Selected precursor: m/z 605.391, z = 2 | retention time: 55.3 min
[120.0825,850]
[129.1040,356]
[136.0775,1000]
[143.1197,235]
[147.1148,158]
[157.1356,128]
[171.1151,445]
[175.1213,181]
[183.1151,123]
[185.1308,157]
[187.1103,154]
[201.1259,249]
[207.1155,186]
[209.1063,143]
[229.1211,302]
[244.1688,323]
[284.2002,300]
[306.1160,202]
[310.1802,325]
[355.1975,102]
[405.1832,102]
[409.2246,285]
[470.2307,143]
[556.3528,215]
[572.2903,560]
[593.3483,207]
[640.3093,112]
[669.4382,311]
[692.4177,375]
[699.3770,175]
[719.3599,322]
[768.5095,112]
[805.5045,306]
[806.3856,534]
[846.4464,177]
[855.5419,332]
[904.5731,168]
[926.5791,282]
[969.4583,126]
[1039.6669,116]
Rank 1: VALASVLALQPK (confidence 99%)
Modified residues: none | Molecular formula: C56H100N14O15 | Monoisotopic mass: 1208.7493 Da | Backbone bonds with an ion: 8 of 11 | Observed mass: 1208.767 Da | Order not fixed by the main ion series: V1-A2, A8-Q10
Peak annotations:
[120.0825,850] = unassigned
[129.1040,356] = y1-H2O
[136.0775,1000] = unassigned
[143.1197,235] = a2
[147.1148,158] = y1
[157.1356,128] = unassigned
[171.1151,445] = b2
[175.1213,181] = unassigned
[183.1151,123] = unassigned
[185.1308,157] = unassigned
[187.1103,154] = unassigned
[201.1259,249] = unassigned
[207.1155,186] = unassigned
[209.1063,143] = unassigned
[229.1211,302] = unassigned
[244.1688,323] = y2
[284.2002,300] = b3
[306.1160,202] = unassigned
[310.1802,325] = unassigned
[355.1975,102] = unassigned
[405.1832,102] = unassigned
[409.2246,285] = unassigned
[470.2307,143] = unassigned
[556.3528,215] = y5
[572.2903,560] = unassigned
[593.3483,207] = unassigned
[640.3093,112] = unassigned
[669.4382,311] = y6
[692.4177,375] = unassigned
[699.3770,175] = unassigned
[719.3599,322] = unassigned
[768.5095,112] = y7
[805.5045,306] = unassigned
[806.3856,534] = unassigned
[846.4464,177] = unassigned
[855.5419,332] = y8
[904.5731,168] = unassigned
[926.5791,282] = y9
[969.4583,126] = unassigned
[1039.6669,116] = y10

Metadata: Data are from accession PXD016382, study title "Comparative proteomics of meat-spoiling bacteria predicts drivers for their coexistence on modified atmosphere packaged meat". Protein cleavage by trypsin. Spectra were recorded on Q Exactive HF-X using HCD fragmentation.